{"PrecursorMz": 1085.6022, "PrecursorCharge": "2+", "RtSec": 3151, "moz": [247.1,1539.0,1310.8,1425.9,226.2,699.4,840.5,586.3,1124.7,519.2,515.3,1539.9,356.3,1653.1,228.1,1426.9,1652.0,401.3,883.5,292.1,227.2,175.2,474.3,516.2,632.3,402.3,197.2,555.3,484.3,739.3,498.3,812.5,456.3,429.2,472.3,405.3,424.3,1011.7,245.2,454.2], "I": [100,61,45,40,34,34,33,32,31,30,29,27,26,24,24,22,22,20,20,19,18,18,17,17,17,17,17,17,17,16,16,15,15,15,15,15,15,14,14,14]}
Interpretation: AGVQYILDSVIQALLANPER (high)
PTMs: none | Theoretical neutral mass: 2169.1794 Da | Explained intensity: 57% | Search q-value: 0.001 | Protein's organism: Apis mellifera | Residues the ladder does not order: A1-V3, S9-V10, P18-E19
Fragment ions:
| m/z | ion |
|---|---|
| 1539.0 | y14 |
| 1310.8 | y12 |
| 1425.9 | y13 |
| 699.4 | y6 |
| 586.3 | y5 |
| 1124.7 | y10 |
| 519.2 | b5 |
| 515.3 | y4 |
| 1539.9 | y14 isotope |
| 356.3 | b4 |
| 1653.1 | y15 isotope |
| 228.1 | b3 |
| 1426.9 | y13 isotope |
| 1652.0 | y15 |
| 401.3 | y3 |
| 883.5 | y8 |
| 175.2 | y1 |
| 632.3 | b6 |
| 498.3 | y4-NH3 |
| 812.5 | y7 |
| 1011.7 | y9 |

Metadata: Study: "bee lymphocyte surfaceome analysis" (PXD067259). The sample derives from Apis mellifera. Conditions of this sample: material: hemocytes; extract: cell-surface tryptic shaving peptides. The proteins were cleaved with trypsin. Acquisition details: instrument Orbitrap Exploris 240, fragmentation HCD. Fragment tolerance: 0.5 m/z.